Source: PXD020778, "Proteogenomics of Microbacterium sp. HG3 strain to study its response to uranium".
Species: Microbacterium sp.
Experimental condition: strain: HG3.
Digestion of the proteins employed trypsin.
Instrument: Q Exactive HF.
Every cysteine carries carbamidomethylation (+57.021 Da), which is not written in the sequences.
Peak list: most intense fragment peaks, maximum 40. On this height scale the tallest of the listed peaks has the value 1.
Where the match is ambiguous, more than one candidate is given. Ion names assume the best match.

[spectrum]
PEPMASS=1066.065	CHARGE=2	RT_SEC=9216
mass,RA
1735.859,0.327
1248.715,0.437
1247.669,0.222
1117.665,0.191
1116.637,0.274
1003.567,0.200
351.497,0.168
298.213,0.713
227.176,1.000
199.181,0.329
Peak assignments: y(9) 1003.567, y(10) +L 1116.637, y(11) +M 1247.669, b(2) +IL 227.176, b(3) +A 298.213, a(2) 199.181
Proposed sequence: ILAVDDEQMLTDLLAMALR
ID confidence: 0.90
Mods: none
Monoisotopic mass: 2130.1065 Da
Matched intensity: 71%
Cleavages seen: 5 of 18
Neutral mass: 2130.115 Da